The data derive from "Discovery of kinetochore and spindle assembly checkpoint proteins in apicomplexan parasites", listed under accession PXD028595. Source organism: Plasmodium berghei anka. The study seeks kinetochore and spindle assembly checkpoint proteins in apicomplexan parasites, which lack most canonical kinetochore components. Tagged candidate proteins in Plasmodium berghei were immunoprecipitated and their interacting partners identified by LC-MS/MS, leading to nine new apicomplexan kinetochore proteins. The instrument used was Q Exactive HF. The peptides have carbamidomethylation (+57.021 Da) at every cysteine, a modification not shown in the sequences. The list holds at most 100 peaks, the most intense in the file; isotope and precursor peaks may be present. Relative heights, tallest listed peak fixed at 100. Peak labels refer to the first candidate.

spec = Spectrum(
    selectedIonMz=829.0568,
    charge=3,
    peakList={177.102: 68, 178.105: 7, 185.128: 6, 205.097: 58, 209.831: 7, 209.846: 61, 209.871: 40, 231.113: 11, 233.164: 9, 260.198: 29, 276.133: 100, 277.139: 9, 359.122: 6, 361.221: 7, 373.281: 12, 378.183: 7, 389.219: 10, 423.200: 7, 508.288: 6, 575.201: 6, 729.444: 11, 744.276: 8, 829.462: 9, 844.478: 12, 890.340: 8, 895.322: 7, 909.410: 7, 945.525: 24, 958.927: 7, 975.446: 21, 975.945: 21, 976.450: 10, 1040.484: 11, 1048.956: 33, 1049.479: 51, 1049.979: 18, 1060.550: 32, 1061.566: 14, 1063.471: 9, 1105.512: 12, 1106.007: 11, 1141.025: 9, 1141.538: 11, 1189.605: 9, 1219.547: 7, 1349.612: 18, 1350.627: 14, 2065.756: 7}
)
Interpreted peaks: 260.198 y_2, 373.281 y_3, 729.444 y_6, 844.478 y_7, 945.525 y_8, 1060.550 y_9, 1189.605 y_10, 1349.612 y_11, 975.446 y_16++, 1048.956 y_17++, 1105.512 y_18++, 1141.025 y_19++, 205.097 b_2, 276.133 b_3, 389.219 b_4, 909.410 y_15-NH3++, 1040.484 y_17-NH3++, 177.102 a_2, 361.221 a_4, 185.128 internal AL, 359.122 internal DEN, 178.105 a_2 13C, 277.139 b_3 13C, 975.945 y_16++ 13C, 976.450 y_16++ 13C2, 1061.566 y_9 13C, 1106.007 y_18++ 13C, 1141.538 y_19++ 13C, 1350.627 y_11 13C
Potential peptides:
* GFALFDENNKCEN(+0.98)TDENLILK, probability 0.99
Modified residues: deamidation on N13
Elemental formula: C107H165N27O39S
Calculated monoisotopic mass: 2484.1479 Da
Explained intensity: 68%
Measured neutral mass: 2484.149 Da